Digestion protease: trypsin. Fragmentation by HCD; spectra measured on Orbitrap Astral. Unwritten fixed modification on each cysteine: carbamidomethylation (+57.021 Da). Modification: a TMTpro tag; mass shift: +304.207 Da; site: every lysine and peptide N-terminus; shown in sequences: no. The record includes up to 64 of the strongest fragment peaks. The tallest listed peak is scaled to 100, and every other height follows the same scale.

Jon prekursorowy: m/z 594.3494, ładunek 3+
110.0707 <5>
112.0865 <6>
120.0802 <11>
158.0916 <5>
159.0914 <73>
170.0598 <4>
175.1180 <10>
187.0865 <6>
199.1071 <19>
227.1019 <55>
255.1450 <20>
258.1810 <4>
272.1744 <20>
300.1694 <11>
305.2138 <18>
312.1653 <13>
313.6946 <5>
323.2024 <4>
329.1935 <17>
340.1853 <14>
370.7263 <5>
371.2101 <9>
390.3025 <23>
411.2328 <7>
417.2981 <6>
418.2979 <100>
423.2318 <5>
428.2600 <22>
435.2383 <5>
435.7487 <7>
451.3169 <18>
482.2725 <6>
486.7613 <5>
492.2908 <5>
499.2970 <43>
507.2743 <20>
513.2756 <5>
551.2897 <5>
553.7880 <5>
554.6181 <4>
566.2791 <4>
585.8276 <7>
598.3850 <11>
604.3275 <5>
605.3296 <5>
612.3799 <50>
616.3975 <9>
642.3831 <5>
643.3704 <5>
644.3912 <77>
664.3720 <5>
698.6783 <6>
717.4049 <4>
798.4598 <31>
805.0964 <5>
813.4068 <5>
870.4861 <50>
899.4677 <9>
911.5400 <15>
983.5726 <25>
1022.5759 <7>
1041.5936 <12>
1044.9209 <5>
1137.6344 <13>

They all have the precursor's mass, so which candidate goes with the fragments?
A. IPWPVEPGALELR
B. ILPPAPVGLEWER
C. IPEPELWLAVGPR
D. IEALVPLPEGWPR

Chosen: C (IPEPELWLAVGPR).

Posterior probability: 99%
Ions assigned:
mz,ion
112.0865,imm R-NH3
158.0916,y(1)-NH3
159.0914,imm W
175.1180,y(1)
199.1071,internal PE-CO
227.1019,internal PE
255.1450,y(2)-NH3
272.1744,y(2)
300.1694,internal LW
305.2138,whole tag
312.1653,y(3)-NH3
329.1935,y(3)
340.1853,internal PEL
390.3025,a(1)
411.2328,y(4)-NH3
418.2979,b(1)
428.2600,y(4)
482.2725,y(5)-NH3
499.2970,y(5)
566.2791,internal PEPEL
612.3799,y(6)
616.3975,a(3)
644.3912,b(3)
798.4598,y(7)
870.4861,b(5)
911.5400,y(8)
983.5726,b(6)
1022.5759,y(9)-H2O
1137.6344,y(10)